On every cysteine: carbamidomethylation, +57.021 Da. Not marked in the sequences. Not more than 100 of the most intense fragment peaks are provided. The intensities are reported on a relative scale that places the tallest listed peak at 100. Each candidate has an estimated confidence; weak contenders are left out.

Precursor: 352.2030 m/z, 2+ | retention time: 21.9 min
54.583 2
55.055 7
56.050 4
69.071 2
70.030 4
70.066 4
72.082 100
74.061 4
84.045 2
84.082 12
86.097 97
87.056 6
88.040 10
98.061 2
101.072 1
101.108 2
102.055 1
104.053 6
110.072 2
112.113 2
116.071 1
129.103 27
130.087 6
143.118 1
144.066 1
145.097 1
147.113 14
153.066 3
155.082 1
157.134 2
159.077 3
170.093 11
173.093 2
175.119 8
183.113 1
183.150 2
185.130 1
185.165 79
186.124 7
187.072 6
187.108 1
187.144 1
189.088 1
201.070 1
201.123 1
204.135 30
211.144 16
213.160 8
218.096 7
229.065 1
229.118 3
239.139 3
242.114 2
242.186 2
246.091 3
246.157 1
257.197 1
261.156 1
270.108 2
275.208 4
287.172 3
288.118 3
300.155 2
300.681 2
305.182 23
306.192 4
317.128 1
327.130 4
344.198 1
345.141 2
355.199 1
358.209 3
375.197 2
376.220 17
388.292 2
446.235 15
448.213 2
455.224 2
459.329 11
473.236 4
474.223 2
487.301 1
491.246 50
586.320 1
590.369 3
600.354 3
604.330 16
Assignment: VIDATGK, probability 0.99
Formula: C30H54N8O11; Matched intensity: 75%; Bonds covered: 6 of 6; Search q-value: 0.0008; Source protein: Dihydropyrimidinase-related protein 5 (Dpysl5, Q9EQF6); Organism: Mus musculus
Peak identities:
147.113,y1
204.135,y2
305.182,y3
376.220,y4
491.246,y5
604.330,y6
213.160,b2
129.103,y1-H2O
130.087,y1-NH3
186.124,y2-H2O
187.108,y2-NH3
287.172,y3-H2O
358.209,y4-H2O
473.236,y5-H2O
474.223,y5-NH3
586.320,y6-H2O
185.165,a2
145.097,internal AT-CO
155.082,internal AT-H2O
159.077,internal TG
173.093,internal AT
187.072,internal DA
201.123,internal ID-CO
229.118,internal ID
270.108,internal DAT-H2O
288.118,internal DAT
300.155,internal IDA
345.141,internal DATG
72.082,Imm-V
74.061,Imm-T
84.082,Imm-K-NH3
86.097,Imm-L/I
88.040,Imm-D
101.108,Imm-K

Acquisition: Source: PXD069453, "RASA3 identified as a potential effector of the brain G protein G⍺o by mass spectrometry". Organism: Mus musculus. Sample details: material: whole brain lysate immunoprecipitate; treatment: anti-Gαo IP, GDP; dose: 100 µM nucleotide; extract: gel plug in-gel tryptic digest. Digestion protease: trypsin. Instrument: Q Exactive Plus (fragmentation by HCD).